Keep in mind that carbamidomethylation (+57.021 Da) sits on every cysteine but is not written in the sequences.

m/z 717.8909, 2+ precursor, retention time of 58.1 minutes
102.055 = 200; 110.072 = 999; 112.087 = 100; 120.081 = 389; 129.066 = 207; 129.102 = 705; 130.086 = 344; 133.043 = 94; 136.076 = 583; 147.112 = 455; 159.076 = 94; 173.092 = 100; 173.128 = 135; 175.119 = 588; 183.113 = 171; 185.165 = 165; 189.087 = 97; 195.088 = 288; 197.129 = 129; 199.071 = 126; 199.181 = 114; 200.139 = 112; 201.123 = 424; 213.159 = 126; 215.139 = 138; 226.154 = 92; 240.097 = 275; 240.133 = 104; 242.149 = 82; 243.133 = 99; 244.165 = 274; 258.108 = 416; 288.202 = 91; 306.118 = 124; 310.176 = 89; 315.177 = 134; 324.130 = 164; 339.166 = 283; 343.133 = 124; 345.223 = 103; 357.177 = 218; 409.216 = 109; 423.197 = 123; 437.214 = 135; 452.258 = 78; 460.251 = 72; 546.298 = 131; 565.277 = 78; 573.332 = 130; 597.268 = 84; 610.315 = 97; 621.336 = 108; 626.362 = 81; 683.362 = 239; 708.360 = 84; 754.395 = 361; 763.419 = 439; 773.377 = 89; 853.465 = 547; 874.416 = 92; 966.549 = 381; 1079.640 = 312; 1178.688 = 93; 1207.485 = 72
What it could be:
1) HGEILSALQQNPK 0.99
Mods: none
Formula: C62H103N19O20
Monoisotopic mass: 1433.7627 Da
Share of listed intensity explained: 29%
Backbone bonds with an ion: 6 of 12
Residues the ladder does not order: H1-G2, L5-A7, L8-N11
Peak assignments: H immonium 110.072; y1-H2O+ 129.102; y1+ 147.112; y1-NH3+ 130.086; b2+ 195.088; y2+ 244.165; E immonium 102.055; b3+ 324.130; b4+ 437.214; b3-H2O+ 306.118; a4+ 409.216; y2-H2O+ 226.154; b7+ 708.360
Likely also present: EQVLIVAHGNSLR/2 at m/z 718.40, with y1+ 175.119; b2+ 258.108; y2+ 288.202; b3+ 357.177; y5+ 546.298; y6+ 683.362; y7+ 754.395; y8+ 853.465; y9+ 966.549

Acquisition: The specimen is from Schistosoma mansoni. Sample details: material: male head; time: adult, 45 days after mouse infection; sex: male. Proteolysis was carried out with trypsin.